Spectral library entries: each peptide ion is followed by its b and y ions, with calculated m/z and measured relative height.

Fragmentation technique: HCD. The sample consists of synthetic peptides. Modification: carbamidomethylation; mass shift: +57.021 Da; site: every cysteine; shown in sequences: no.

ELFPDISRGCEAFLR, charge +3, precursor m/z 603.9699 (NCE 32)
[
175.1190	8 y1
243.1339	19 b2
435.2714	1 y3
504.7558	1 y8++
506.3085	4 y4
548.2719	10 y9++
604.8138	52 y10++
662.3273	27 y11++
710.8537	100 y12++
784.3879	25 y13++
852.4033	3 y7
]

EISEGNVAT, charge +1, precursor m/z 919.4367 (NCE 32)
[
191.1026	8 y2
243.1339	37 b2
330.1660	31 b3
404.2140	4 y4
459.2086	69 b4
516.2300	24 b5
630.2729	71 b6
677.3101	14 y7
729.3414	100 b7
800.3785	20 b8
]

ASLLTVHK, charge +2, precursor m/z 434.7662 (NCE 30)
[
147.1128	18 y1
159.0764	26 b2
272.1605	11 b3
284.1717	50 y2
299.1896	4 y5++
355.7316	25 y6++
383.2401	14 y3
385.2445	2 b4
399.2476	25 y7++
484.2878	70 y4
597.3719	100 y5
710.4559	49 y6
797.4880	18 y7
]